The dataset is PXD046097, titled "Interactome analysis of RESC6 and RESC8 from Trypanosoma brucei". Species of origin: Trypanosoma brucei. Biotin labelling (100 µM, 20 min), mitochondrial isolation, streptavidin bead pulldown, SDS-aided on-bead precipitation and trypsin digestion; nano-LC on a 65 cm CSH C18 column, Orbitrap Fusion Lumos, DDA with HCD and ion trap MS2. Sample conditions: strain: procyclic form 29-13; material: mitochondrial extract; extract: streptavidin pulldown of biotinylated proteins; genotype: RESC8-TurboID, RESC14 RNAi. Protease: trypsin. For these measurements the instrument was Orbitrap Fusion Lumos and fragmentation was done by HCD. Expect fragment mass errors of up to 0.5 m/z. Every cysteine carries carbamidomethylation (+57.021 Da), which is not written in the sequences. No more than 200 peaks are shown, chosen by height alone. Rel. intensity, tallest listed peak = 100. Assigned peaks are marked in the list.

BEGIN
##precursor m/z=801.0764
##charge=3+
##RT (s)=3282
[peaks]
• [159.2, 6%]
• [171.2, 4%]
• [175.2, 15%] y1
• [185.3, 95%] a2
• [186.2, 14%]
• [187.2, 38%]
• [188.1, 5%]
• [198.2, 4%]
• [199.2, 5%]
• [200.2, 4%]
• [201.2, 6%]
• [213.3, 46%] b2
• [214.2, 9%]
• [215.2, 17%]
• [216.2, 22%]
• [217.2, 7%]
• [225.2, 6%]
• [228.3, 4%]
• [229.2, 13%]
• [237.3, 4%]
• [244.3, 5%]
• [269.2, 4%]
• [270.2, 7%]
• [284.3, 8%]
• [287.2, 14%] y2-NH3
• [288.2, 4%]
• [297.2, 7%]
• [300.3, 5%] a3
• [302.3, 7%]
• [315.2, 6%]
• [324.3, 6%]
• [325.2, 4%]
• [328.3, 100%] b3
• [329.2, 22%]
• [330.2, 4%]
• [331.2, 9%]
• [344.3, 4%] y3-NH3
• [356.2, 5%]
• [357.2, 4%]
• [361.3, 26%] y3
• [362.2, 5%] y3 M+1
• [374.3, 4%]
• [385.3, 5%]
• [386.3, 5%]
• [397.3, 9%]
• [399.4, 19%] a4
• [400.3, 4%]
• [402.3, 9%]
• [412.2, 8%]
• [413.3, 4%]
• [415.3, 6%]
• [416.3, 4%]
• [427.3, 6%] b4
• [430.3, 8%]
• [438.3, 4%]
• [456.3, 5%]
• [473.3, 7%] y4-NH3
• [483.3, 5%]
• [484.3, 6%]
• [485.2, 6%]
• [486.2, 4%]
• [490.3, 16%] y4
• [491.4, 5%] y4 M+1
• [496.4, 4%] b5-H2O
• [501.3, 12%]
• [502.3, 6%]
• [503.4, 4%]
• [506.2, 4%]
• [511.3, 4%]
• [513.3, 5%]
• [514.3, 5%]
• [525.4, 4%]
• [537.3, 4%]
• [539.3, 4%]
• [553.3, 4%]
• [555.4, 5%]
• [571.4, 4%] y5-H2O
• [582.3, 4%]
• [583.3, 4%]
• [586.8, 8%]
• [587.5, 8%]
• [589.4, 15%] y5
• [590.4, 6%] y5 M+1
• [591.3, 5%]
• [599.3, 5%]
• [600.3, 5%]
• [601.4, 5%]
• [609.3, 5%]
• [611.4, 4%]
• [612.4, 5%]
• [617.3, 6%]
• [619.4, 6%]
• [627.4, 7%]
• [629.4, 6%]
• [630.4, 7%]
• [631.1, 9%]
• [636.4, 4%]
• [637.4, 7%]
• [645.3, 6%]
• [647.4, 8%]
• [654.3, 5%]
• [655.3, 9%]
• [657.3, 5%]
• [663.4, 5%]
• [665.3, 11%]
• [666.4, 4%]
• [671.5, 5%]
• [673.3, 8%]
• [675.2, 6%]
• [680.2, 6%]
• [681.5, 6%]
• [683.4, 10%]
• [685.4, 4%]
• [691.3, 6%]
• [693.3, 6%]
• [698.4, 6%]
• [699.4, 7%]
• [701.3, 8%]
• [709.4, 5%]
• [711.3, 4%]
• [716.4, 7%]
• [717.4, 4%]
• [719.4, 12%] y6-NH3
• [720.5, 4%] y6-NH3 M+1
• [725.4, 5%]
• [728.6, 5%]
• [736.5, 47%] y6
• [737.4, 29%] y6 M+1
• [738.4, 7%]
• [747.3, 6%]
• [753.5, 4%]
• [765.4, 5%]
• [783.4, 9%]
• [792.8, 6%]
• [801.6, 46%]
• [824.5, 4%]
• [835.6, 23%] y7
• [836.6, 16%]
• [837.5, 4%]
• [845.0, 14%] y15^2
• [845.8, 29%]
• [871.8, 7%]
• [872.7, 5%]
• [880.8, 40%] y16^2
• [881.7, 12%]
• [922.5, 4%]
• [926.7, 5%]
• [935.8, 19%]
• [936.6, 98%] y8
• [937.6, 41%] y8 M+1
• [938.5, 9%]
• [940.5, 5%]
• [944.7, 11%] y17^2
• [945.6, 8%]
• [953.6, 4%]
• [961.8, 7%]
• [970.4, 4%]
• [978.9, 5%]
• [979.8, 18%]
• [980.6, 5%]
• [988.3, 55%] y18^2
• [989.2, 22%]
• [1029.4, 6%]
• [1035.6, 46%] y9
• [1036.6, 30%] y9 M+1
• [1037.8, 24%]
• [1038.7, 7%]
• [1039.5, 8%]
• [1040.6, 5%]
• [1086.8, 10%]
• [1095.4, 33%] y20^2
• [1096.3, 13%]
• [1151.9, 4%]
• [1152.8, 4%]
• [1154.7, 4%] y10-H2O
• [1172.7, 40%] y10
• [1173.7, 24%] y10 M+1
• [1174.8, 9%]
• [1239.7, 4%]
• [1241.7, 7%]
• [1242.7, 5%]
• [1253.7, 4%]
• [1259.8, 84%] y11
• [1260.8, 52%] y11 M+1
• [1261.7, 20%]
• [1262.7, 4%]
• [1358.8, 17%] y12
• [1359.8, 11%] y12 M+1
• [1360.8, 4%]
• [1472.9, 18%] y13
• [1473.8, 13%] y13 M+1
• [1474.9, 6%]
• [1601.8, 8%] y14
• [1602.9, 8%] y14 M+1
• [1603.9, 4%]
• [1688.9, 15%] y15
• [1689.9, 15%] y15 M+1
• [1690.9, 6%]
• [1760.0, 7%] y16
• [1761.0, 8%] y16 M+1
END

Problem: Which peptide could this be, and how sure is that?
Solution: VLDVSQASENVSHVTVFVEGER (very high)